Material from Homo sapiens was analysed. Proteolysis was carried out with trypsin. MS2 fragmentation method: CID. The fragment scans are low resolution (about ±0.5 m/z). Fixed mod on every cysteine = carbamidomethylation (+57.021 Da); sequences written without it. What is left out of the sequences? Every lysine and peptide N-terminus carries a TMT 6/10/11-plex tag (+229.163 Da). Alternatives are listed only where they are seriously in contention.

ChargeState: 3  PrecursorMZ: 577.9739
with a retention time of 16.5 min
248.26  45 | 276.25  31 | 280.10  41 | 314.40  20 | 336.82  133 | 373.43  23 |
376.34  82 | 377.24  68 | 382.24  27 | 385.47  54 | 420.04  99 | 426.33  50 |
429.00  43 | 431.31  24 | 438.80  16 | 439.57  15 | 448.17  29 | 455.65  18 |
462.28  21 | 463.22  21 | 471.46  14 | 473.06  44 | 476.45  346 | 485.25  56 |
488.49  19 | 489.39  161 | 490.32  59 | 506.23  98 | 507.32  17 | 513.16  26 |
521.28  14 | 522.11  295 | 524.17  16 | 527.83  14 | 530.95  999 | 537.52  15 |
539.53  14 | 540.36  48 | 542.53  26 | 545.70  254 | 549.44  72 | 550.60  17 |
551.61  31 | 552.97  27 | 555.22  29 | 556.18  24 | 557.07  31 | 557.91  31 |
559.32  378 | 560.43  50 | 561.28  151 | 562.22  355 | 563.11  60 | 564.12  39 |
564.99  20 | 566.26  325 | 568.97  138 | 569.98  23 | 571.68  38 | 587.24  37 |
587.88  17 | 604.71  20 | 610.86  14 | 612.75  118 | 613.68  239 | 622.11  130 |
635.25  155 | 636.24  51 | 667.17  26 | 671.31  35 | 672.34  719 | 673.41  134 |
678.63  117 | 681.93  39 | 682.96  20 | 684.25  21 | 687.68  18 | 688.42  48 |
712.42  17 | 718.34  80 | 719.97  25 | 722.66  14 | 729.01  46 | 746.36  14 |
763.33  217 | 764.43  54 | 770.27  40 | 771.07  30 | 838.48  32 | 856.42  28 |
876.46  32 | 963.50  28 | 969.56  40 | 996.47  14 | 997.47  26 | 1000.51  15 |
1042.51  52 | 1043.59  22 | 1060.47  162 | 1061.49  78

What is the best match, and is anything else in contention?
SGGQLPSLQEETTR
Probability correct: 0.99

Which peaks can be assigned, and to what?
- y2, 276.25
- b5(2+), 336.82
- b3, 431.31
- b8-18(2+), 476.45
- b8(2+), 485.25
- y4, 506.23
- y4 13C, 507.32
- y9(2+), 530.95
- b4, 559.32
- b4 13C, 560.43
- y10(2+), 587.24
- b10(2+), 613.68
- y5, 635.25
- y5 13C, 636.24
- b5, 672.34
- b5 13C, 673.41
- b11(2+), 678.63
- y6, 763.33
- y6 13C, 764.43
- b7-18, 838.48
- b7, 856.42
- y7, 876.46
- y8, 963.50
- b8, 969.56
- y9, 1060.47
- y9 13C, 1061.49

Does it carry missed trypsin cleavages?
It has none.

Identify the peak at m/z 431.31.
m/z 431.31: b3, the first 3 residues (SGG), charge 1+.